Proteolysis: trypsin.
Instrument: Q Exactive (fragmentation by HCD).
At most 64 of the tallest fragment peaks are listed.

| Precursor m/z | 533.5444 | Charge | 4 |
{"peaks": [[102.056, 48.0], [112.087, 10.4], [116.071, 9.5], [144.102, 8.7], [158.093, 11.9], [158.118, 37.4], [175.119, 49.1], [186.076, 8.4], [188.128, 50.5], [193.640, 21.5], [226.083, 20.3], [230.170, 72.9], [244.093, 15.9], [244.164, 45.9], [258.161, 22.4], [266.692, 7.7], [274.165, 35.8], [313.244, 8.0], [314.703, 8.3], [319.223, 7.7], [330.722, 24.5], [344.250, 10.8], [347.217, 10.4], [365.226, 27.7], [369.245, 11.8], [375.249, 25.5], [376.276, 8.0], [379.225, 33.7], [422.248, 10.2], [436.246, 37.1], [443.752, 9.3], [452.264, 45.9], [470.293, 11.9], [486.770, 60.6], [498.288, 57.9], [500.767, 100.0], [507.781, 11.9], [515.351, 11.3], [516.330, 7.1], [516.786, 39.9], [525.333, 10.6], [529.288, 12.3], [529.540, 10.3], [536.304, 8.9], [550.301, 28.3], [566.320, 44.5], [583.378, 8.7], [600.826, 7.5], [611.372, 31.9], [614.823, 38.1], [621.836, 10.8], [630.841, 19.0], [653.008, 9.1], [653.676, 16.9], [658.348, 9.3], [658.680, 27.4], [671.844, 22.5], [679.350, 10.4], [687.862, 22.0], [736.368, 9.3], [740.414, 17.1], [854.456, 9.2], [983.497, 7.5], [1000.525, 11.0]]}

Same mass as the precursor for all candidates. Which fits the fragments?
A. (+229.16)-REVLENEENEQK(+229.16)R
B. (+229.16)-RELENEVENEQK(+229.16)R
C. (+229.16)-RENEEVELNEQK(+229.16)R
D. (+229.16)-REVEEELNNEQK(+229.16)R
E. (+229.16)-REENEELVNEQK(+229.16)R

The answer is B.

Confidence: very strong
Fragment assignments:
mz,ion
175.119,y1
266.692,y2 2+
330.722,y3 2+
452.264,y5 2+
516.786,y6 2+
566.320,y7 2+
630.841,y8 2+
687.862,y9 2+
193.640,b1 2+
258.161,b2 2+
314.703,b3 2+
379.225,b4 2+
436.246,b5 2+
1000.525,b6
500.767,b6 2+
550.301,b7 2+
614.823,b8 2+
671.844,b9 2+
736.368,b10 2+
158.093,y1-NH3
515.351,y2-NH3
443.752,y5-NH3 2+
507.781,y6-H2O 2+
621.836,y8-H2O 2+
679.350,y9-NH3 2+
498.288,b2-NH3
611.372,b3-NH3
740.414,b4-NH3
854.456,b5-NH3
983.497,b6-NH3
529.288,parent-NH3 4+
226.083,int EN-H2O
244.093,int EN
102.056,imm(E)
112.087,imm(R-NH3)
230.170,whole tag
529.540,parent-NH3 4+ isotope